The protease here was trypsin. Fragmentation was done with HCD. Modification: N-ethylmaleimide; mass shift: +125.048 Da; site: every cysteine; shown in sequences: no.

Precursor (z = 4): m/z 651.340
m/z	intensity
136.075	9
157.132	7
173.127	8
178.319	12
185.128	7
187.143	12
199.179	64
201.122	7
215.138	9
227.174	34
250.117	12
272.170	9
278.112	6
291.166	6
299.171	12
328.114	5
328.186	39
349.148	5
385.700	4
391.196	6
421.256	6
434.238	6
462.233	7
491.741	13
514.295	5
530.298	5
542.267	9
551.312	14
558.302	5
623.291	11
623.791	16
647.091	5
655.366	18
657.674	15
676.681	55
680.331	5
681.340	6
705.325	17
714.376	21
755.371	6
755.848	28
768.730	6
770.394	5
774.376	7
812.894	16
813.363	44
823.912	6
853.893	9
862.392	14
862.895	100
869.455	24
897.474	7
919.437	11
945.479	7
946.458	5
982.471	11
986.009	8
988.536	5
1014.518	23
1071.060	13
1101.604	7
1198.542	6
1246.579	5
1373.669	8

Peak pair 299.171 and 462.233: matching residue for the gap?
The spacing of 163.062 matches tyrosine (Y), whose residue mass is 163.063.

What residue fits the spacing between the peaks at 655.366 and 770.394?
Here the gap is 115.028, a match for aspartate (D) with its residue mass of 115.027.

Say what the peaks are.
421.256: y(3)
655.366: y(5)
328.186: y(5)^2+
770.394: y(6)
385.700: y(6)^2+
982.471: y(8)
491.741: y(8)^2+
542.267: y(9)^2+
1198.542: y(10)
774.376: y(13)^2+
823.912: y(14)^2+
986.009: y(17)^2+
657.674: y(17)^3+
1014.518: y(18)^2+
676.681: y(18)^3+
1071.060: y(19)^2+
714.376: y(19)^3+
768.730: y(20)^3+
185.128: b(2)
299.171: b(3)
462.233: b(4)
157.132: a(2)
434.238: a(4)
647.091: precursor-17^4+
328.114: internal PDD
349.148: internal ANY
391.196: internal NYL
136.075: immonium Y

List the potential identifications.
LANYLGPNLVHLVDTPDDPHVFR
Estimated confidence: 0.99

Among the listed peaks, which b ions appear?
b2, b3 and b4.

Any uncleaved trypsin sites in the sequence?
Missed sites: 0.